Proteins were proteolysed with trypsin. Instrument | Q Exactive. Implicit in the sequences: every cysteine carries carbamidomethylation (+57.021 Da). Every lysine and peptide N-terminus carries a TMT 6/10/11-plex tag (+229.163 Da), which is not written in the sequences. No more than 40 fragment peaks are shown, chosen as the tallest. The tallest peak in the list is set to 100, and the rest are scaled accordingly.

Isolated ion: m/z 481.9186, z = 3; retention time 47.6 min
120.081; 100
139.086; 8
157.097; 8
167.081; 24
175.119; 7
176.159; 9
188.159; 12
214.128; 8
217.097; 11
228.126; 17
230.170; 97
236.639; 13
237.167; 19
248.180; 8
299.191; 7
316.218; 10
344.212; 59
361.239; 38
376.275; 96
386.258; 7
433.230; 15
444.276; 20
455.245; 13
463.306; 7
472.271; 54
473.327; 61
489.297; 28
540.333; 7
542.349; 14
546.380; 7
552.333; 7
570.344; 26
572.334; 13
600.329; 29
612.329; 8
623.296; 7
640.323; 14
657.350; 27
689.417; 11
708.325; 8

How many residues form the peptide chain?
Length: 8 residues.

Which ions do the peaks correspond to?
y1: 376.275
y2: 473.327
y2 2+: 237.167
y3: 640.323
b1: 344.212
b2: 472.271
b3: 600.329
b4: 657.350
y3-H3PO4: 542.349
y3-NH3: 623.296
y4-H3PO4: 689.417
b2-NH3: 455.245
a1: 316.218
a2: 444.276
a3: 572.334
immonium F: 120.081
tag ion: 230.170

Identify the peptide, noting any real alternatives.
#1 NQQGFS[Phospho]PK: 99%